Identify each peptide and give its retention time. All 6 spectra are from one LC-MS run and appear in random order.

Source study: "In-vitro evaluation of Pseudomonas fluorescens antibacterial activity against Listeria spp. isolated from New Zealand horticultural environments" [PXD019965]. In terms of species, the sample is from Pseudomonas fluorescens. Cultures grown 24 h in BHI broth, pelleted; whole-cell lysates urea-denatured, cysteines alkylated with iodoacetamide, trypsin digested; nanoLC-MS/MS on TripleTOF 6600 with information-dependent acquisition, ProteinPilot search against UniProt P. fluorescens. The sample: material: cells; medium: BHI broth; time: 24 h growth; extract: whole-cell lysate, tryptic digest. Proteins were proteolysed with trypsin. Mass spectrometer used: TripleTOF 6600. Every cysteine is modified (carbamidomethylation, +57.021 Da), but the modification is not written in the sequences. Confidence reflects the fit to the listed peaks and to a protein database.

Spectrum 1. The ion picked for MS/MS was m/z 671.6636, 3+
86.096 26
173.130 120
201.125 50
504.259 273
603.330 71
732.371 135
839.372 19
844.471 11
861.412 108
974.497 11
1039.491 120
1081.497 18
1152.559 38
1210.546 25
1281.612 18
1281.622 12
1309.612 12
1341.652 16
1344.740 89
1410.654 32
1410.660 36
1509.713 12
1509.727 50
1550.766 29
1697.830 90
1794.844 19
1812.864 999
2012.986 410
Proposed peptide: TVDFSRFGEIEEVPMTR, probability 99%
Explained peaks:
| m/z | ion |
|---|---|
| 86.10 | imm L/I |
| 173.13 | a2 |
| 201.13 | b2 |
| 504.26 | y4 |
| 603.33 | y5 |
| 732.37 | y6 |
| 861.41 | y7 |
| 974.50 | y8 |
| 1039.49 | b9 |
| 1152.56 | b10 |
| 1281.61 | b11 |
| 1410.65 | b12 |
| 1509.73 | b13 |
| 1550.77 | y13 |
| 1697.83 | y14 |
| 1794.84 | y15-H2O |
| 1812.86 | y15 |
| 2012.99 | p |
RT: 81.0 min

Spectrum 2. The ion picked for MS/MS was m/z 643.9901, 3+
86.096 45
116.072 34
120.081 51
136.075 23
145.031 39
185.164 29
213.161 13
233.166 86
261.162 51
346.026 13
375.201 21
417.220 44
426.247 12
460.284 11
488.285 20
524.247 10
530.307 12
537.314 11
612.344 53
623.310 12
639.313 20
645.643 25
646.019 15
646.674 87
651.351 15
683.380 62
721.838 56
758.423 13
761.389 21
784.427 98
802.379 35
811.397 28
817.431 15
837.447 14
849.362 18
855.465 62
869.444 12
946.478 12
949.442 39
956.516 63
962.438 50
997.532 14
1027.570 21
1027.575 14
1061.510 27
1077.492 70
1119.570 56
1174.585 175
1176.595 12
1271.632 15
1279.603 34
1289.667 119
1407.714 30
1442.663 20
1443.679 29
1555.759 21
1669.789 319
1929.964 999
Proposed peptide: FLNLYCYTATASVHAAK, probability 99%
Explained peaks:
| m/z | ion |
|---|---|
| 86.10 | imm L/I |
| 120.08 | imm F |
| 136.08 | imm Y |
| 233.17 | a2 |
| 261.16 | b2 |
| 375.20 | b3 |
| 426.25 | y4 |
| 488.29 | b4 |
| 612.34 | y6 |
| 651.35 | b5 |
| 683.38 | y7 |
| 721.84 | y13²⁺ |
| 784.43 | y8 |
| 837.45 | y9-H2O |
| 855.47 | y9 |
| 956.52 | y10 |
| 1119.57 | y11 |
| 1279.60 | y12 |
| 1442.66 | y13 |
| 1555.76 | y14 |
| 1669.79 | y15 |
RT: 76.1 min

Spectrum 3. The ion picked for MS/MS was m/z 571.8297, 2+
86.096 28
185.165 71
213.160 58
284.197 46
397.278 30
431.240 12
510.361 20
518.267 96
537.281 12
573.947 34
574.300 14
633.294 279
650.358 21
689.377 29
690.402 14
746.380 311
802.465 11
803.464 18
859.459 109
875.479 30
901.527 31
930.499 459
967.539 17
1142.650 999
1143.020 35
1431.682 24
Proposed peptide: LVALLDSGQAR, probability 95%
Explained peaks:
| m/z | ion |
|---|---|
| 86.10 | imm L/I |
| 185.17 | a2 |
| 213.16 | b2 |
| 284.20 | b3 |
| 397.28 | b4 |
| 431.24 | y4 |
| 510.36 | b5 |
| 518.27 | y5 |
| 633.29 | y6 |
| 746.38 | y7 |
| 859.46 | y8 |
| 930.50 | y9 |
| 1142.65 | p |
RT: 60.7 min

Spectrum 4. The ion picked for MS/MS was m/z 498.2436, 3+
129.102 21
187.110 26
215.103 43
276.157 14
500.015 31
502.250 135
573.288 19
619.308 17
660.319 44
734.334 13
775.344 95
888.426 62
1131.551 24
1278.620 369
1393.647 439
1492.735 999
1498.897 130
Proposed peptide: VDFDKIDSAPEEK, probability 99%
Explained peaks:
| m/z | ion |
|---|---|
| 129.10 | y1-H2O |
| 187.11 | a2 |
| 215.10 | b2 |
| 276.16 | y2 |
| 502.25 | y4 |
| 573.29 | y5 |
| 660.32 | y6 |
| 775.34 | y7 |
| 888.43 | y8 |
| 1131.55 | y10 |
| 1278.62 | y11 |
| 1393.65 | y12 |
RT: 52.5 min

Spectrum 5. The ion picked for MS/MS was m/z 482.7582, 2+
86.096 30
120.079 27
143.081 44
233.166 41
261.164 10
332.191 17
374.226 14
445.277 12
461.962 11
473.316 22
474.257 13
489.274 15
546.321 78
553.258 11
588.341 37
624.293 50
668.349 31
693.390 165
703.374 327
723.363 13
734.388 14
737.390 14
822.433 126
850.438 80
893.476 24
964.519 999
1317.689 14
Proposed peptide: AAEFTIGQK, probability 99%
Explained peaks:
| m/z | ion |
|---|---|
| 86.10 | imm L/I |
| 120.08 | imm F |
| 143.08 | b2 |
| 332.19 | y3 |
| 445.28 | y4 |
| 546.32 | y5 |
| 693.39 | y6 |
| 822.43 | y7 |
| 893.48 | y8 |
RT: 46.4 min

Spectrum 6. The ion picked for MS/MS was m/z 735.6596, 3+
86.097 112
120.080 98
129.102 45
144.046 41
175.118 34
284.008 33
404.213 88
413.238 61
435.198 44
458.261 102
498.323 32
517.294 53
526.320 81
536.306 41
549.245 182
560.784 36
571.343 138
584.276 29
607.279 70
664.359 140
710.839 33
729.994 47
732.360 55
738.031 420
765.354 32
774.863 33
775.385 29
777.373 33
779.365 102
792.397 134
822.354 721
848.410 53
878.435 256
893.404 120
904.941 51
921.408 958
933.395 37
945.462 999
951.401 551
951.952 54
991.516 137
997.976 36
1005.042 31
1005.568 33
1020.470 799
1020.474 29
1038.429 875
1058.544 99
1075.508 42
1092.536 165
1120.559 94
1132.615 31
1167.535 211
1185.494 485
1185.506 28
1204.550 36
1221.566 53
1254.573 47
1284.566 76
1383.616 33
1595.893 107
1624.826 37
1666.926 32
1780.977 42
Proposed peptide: TSRFDQGEVFSESWNMER, probability 99%
Explained peaks:
| m/z | ion |
|---|---|
| 120.08 | imm F |
| 175.12 | y1 |
| 435.20 | y3 |
| 549.25 | y4 |
| 584.28 | b10²⁺ |
| 607.28 | b5 |
| 729.99 | p-NH3³⁺ |
| 822.35 | y6 |
| 893.40 | a8 |
| 921.41 | b8 |
| 933.40 | y7-H2O |
| 951.40 | y7 |
| 1020.47 | b9 |
| 1038.43 | y8 |
| 1167.54 | b10 |
| 1185.49 | y9 |
| 1254.57 | b11 |
| 1284.57 | y10 |
| 1383.62 | b12 |
RT: 73.4 min